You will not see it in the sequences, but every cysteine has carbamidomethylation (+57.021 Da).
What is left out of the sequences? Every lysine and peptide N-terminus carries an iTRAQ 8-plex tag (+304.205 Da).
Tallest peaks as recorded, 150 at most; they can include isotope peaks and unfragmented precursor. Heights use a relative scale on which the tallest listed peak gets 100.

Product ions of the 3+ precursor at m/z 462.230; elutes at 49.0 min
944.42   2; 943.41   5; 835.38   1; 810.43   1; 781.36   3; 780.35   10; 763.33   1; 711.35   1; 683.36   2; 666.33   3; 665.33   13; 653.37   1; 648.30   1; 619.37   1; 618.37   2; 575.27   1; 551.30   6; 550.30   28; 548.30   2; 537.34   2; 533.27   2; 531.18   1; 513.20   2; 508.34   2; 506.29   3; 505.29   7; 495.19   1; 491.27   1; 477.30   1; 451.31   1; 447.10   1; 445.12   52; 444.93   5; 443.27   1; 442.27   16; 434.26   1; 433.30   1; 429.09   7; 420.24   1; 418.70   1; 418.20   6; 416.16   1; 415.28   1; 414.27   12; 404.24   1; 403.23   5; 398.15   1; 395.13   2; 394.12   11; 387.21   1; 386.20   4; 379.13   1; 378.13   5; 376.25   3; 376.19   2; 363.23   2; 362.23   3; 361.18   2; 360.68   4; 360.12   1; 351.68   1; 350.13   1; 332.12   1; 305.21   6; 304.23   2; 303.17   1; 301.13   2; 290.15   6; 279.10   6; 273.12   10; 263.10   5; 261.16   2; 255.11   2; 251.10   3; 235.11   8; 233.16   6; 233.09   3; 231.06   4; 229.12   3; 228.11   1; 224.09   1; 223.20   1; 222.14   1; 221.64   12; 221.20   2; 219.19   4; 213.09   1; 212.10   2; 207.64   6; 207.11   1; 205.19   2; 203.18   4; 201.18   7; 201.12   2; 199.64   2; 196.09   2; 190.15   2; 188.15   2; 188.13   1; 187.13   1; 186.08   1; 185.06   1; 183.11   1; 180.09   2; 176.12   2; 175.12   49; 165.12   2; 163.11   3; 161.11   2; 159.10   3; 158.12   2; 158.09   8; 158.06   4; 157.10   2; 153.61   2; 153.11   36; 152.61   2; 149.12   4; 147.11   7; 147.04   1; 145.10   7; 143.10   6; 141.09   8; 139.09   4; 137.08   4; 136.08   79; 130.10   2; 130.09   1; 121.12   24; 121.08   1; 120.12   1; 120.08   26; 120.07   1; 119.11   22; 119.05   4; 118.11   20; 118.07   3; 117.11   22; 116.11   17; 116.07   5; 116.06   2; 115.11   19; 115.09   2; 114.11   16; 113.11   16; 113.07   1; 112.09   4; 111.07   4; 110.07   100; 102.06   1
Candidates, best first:
- HYDDFLDR, confident
Explained intensity: 67% | Bond coverage: 7 of 7 | Source protein: DNA polymerase lambda (Poll, Q5RKI3) | Location: 377-384 | Observed mass: 1383.668 Da | Order not shown by the fragments: none
Marked peaks:
110.07  Imm-H
111.07  Imm-H+i
112.09  Imm-R-17
113.11  reporter ion
114.11  reporter ion
115.11  reporter ion
116.11  reporter ion
117.11  reporter ion
118.11  reporter ion
119.11  reporter ion
120.12  reporter ion
121.12  reporter ion
136.08  Imm-Y
137.08  Imm-Y+i
158.09  y1-17
175.12  y1
176.12  y1+i
201.12  internal LD-28
221.64  b1^2
222.14  b1^2+i
229.12  internal LD
231.06  internal DD
233.16  internal FL-28
235.11  internal DF-28
251.10  internal YD-28
261.16  internal FL
263.10  internal DF
273.12  y2-17
279.10  internal YD
290.15  y2
303.17  b2^2
305.21  intact tag
351.68  b3-18^2
360.68  b3^2
361.18  b3^2+i
376.19  internal DFL
378.13  internal DDF
379.13  internal DDF+i
386.20  y3-17
387.21  y3-17+i
394.12  internal YDD
395.13  internal YDD+i
403.23  y3
404.24  y3+i
414.27  a1
415.28  a1+i
418.20  b4^2
418.70  b4^2+i
442.27  b1
443.27  b1+i
533.27  y4-17
550.30  y4
551.30  y4+i
648.30  y5-17
665.33  y5
666.33  y5+i
763.33  y6-17
780.35  y6
781.36  y6+i
835.38  b4
943.41  y7
944.42  y7+i

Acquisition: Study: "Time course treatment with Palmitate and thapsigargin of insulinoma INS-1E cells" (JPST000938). Sample organism: Rattus rattus. The sample: material: INS-1E insulinoma cells; strain: INS-1E. Peptides were generated by digestion with trypsin. How were the spectra acquired? On LTQ Orbitrap Velos, using HCD.